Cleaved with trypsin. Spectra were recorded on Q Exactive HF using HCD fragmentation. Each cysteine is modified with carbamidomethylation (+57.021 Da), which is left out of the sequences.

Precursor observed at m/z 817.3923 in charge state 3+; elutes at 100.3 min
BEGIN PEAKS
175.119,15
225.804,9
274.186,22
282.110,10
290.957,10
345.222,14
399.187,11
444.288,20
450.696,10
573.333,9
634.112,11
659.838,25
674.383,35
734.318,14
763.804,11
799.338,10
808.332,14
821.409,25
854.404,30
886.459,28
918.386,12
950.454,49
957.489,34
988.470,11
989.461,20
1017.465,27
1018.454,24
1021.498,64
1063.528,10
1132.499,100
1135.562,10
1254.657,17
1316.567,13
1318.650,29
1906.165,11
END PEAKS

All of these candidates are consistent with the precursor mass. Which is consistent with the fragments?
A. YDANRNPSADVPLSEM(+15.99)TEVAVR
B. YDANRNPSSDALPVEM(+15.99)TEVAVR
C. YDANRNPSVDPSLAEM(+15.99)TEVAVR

C (YDANRNPSVDPSLAEM(+15.99)TEVAVR). For the b and y ions, the match counts are 10 for A, 9 for B and 15 for C.

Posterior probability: 99%
Peak labels: y1 = 175.119, y2 = 274.186, y3 = 345.222, y4 = 444.288, y5 = 573.333, y6 = 674.383, y7 = 821.409, y8 = 950.454, y9 = 1021.498, y12 = 1318.650, y12²⁺ = 659.838, b6 = 734.318, b8 = 918.386, b9 = 1017.465, b10 = 1132.499, b12 = 1316.567, y8-CH4SO = 886.459, y9-CH4SO = 957.489, y12-CH4SO = 1254.657, b8-H2O²⁺ = 450.696, int. PSVD = 399.187